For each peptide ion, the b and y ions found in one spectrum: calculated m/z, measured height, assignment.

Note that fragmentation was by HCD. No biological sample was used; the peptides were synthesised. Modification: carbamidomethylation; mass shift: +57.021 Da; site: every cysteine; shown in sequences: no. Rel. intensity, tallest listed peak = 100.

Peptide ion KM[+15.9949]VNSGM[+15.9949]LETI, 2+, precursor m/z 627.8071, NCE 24
132.102	11	y1
233.150	92	y2
276.138	3	b2
362.192	8	y3
375.206	10	b3
390.673	15	b7^2
447.215	14	b8^2
475.276	5	y4
489.249	7	b4
511.736	45	b9^2
562.260	82	b10^2
576.281	6	b5
633.302	5	b6
679.333	2	y6
766.365	3	y7
780.338	41	b7
880.408	4	y8
893.422	35	b8
979.477	2	y9
1022.465	100	b9
1123.512	13	b10

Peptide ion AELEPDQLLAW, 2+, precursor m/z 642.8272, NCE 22
201.087	12	b2
205.097	100	y1
276.134	34	y2
314.171	7	b3
389.218	4	y3
443.214	17	b4
502.302	3	y4
540.266	6	b5
783.352	6	b7
842.441	25	y7
896.436	15	b8
1009.520	30	b9
1080.557	65	b10

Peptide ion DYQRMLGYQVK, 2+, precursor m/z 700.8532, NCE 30
147.113	100	y1
246.181	47	y2
279.098	5	b2
374.240	10	y3
432.705	6	b7^2
514.237	11	b8^2
537.303	14	y4
561.808	7	y9^2
563.257	6	b4
594.325	23	y5
643.340	67	y10^2
807.382	27	b6
864.403	35	b7
1027.467	36	b8
1155.525	48	b9
1254.594	17	b10